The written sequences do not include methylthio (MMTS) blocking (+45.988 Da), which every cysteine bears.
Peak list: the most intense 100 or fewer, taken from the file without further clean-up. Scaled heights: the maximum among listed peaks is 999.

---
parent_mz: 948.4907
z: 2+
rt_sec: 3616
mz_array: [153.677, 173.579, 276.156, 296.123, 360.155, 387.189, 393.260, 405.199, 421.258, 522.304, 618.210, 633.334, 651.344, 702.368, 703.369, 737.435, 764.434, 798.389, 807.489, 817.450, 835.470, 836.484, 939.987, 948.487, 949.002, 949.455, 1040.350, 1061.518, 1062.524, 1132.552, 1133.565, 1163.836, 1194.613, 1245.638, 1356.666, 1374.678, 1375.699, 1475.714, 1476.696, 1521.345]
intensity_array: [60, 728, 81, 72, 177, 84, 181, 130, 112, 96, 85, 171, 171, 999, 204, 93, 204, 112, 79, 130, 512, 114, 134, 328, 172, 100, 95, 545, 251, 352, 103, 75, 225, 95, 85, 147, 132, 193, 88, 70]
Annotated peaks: 276.156: y_2 +EK, 405.199: y_3 +E, 702.368: y_6 +PTV, 1061.518: y_9 +PFD, 1132.552: y_10 +A, 1245.638: y_11 +L, 1374.678: y_12 +E, 1475.714: y_13 +T, 421.258: b_4, 522.304: b_5 +T, 651.344: b_6 +E, 764.434: b_7 +L, 835.470: b_8 +A, 1194.613: b_11 +PFD, 387.189: y_3-H2O, 1356.666: y_12-H2O, 798.389: y_14-NH3^2, 633.334: b_6-H2O, 817.450: b_8-H2O, 393.260: a_4, 939.987: precursor-NH3^2, 948.487: precursor^2, 360.155: int. PFD, 703.369: y_6 isotope, 1062.524: y_9 isotope, 1133.565: y_10 isotope
Proposed peptides:
#1 IGLHTELAPFDPTVEEK | 0.99
Mods: none
Elemental formula: C86H134N20O28
Calculated mass: 1894.9676 Da
Share of listed intensity explained: 75%
Bond coverage: 8 of 16
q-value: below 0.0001
Source protein: Secretoglobin family 2B member 2 (Scgb2b2, Q6UGQ3)
Residues: 40-56
Neutral mass: 1894.967 Da
Residues whose order the peaks leave open: I1-H4, P9-D11, P12-V14, E16-K17

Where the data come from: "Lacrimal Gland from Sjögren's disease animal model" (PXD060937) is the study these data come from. The sample analysed here came from Mus musculus. Sample conditions: material: lacrimal gland; strain: NOR/LtJ (NOD-derived); health: Sjögren's disease model (dry eye); time: 38 weeks of age; extract: urea lysate, S-Trap tryptic digest. The proteins had been digested by trypsin. Fragment spectra were generated by HCD and measured on Orbitrap Fusion ETD.